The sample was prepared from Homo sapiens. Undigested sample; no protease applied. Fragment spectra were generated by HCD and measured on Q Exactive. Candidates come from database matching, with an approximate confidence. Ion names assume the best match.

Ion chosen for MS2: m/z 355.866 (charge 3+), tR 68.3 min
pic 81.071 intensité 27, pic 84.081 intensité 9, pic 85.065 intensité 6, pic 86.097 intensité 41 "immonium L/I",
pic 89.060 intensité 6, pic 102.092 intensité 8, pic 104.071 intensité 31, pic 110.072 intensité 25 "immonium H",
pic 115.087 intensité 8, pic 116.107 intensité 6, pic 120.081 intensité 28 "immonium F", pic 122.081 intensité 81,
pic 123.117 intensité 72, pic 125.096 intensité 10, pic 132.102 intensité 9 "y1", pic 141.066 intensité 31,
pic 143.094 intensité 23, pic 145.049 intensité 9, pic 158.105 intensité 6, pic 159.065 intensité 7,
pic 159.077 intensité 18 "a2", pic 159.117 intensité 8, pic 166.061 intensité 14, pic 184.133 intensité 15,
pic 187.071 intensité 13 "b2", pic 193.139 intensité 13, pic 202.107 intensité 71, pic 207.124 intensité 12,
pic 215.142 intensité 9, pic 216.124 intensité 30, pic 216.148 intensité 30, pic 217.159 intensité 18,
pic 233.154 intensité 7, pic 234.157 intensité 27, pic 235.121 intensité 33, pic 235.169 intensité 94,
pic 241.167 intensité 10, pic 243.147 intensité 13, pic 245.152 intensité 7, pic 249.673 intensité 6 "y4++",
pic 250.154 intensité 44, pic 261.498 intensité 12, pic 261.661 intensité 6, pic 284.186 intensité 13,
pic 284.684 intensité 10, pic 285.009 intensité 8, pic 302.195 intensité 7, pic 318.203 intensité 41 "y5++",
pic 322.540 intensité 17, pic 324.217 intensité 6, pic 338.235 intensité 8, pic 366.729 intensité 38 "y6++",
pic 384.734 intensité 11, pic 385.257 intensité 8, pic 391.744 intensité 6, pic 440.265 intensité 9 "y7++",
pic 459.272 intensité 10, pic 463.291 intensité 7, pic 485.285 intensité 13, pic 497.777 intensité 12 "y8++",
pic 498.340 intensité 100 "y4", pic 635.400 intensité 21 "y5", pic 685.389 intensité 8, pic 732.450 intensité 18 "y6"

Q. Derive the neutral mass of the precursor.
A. Using (m/z − 1.00728) × 3, the mass is 1064.576 Da.

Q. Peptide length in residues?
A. 9 residues long.

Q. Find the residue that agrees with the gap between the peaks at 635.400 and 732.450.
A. Taking the difference yields 97.050, in agreement with proline (P), residue mass 97.053.

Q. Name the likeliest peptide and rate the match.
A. ADFPHPLRL
Est. probability: 99%

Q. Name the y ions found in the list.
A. y1, y4, y5, y6, y7 and y8.

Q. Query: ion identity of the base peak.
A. The peak at m/z 498.340 belongs to y4, i.e. the last 4 residues (PLRL), charge 1+.

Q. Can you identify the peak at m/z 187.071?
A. m/z 187.071 is due to b2, that is, the first 2 residues (AD), charge 1+.

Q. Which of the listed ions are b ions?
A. b2.